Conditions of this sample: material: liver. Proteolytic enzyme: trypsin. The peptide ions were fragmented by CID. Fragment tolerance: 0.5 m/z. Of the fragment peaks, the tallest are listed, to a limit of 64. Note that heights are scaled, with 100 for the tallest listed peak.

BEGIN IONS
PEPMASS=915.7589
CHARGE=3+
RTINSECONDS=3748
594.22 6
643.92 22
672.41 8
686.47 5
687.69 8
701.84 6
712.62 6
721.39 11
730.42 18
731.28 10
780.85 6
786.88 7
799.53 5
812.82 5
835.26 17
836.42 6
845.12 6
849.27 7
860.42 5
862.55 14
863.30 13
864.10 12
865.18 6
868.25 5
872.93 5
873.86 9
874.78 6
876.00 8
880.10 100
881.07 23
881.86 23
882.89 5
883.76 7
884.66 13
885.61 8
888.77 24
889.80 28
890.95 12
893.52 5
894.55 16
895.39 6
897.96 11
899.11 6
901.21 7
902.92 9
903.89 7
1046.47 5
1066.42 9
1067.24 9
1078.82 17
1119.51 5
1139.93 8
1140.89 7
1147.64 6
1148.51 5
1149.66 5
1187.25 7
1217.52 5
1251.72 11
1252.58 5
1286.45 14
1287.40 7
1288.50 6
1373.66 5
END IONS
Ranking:
1) [Carbamidomethyl]-ATFHTPFSQLGQSPEAC[Carbamidomethyl]SSYTFPK (less likely, 25%)
2) ATFH[Carbamidomethyl]TPFSQLGQSPEAC[Carbamidomethyl]SSYTFPK (less likely, 10%)
Marked peaks under the best match: 1286.45 [y11+] | 643.92 [y11++] | 1373.66 [y12+] | 687.69 [y12++] | 1066.42 [y19++] | 730.42 [b13++] | 1251.72 [b22++] | 721.39 [b13-H2O++] | 1287.40 [y11+ isotope]